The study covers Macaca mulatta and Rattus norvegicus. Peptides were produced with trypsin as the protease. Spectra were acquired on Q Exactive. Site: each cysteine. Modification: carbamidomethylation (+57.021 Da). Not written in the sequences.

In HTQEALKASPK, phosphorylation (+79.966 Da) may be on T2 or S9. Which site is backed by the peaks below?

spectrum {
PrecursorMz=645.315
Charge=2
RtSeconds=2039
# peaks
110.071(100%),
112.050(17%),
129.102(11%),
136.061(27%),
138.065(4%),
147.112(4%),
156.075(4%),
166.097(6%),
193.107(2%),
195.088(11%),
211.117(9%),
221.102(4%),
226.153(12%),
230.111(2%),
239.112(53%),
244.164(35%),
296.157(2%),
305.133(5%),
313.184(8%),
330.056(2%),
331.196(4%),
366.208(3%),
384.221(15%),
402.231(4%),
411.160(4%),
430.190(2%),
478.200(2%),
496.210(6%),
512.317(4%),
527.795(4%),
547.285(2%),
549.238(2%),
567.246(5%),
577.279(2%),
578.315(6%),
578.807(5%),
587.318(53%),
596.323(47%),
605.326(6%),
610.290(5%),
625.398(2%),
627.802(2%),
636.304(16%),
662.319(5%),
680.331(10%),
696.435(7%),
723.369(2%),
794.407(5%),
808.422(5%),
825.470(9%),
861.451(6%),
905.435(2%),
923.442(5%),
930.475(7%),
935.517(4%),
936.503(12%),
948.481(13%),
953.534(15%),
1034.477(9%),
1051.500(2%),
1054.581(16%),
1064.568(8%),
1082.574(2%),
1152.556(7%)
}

With the modification at S9, the peptide reads HTQEALKAS[Phospho]PK. There is a fit between b2 at 239.112, b4 at 496.210 and b6 at 680.331 and S9, and none between b2 at 239.112, b4 at 496.210 and b6 at 680.331 and T2.

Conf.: near certain, 99%
Marked peaks:
147.112	y1
244.164	y2
411.160	y3
610.290	y5
723.369	y6
794.407	y7
923.442	y8
1051.500	y9
1152.556	y10
239.112	b2
496.210	b4
567.246	b5
680.331	b6
808.422	b7
129.102	y1-H2O
226.153	y2-H2O
313.184	y3-H3PO4
384.221	y4-H3PO4
512.317	y5-H3PO4
625.398	y6-H3PO4
696.435	y7-H3PO4
825.470	y8-H3PO4
905.435	y8-H2O
953.534	y9-H3PO4
1034.477	y9-NH3
1054.581	y10-H3PO4
527.795	y10-H3PO4++
221.102	b2-H2O
478.200	b4-H2O
549.238	b5-H2O
662.319	b6-H2O
861.451	b8-H2O
948.481	b9-H3PO4
211.117	a2
596.323	p-H3PO4++
636.304	p-H2O++
230.111	internal-TQ
430.190	internal-TQEA
110.071	immonium H